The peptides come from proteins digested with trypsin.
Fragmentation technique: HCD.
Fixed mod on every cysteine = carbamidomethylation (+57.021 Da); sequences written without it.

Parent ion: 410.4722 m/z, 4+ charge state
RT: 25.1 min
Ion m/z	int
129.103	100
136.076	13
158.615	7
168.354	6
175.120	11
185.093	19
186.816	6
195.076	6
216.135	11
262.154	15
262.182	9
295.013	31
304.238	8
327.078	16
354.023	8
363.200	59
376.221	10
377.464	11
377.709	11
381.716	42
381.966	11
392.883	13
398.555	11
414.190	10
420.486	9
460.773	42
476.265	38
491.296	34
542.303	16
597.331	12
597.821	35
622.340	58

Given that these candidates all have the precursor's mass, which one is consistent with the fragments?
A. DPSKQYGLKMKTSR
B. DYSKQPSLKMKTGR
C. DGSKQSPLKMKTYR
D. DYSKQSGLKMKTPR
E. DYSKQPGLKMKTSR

A, sequence DPSKQYGLKMKTSR. Matched b and y ions by option: 8 for A, 2 for B, 1 for C, 1 for D and 6 for E.

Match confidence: almost certain
Fragment ions:
ion	m/z
y1	175.120
y2	262.154
y3	363.200
y4	491.296
y5	622.340
y8(2+)	460.773
y9(2+)	542.303
y12(3+)	476.265
y13(4+)	381.716
y10-18(2+)	597.331
y10-17(2+)	597.821
b2-18	195.076
a2	185.093
int SK	216.135
immonium Y	136.076
y13(4+) M+1	381.966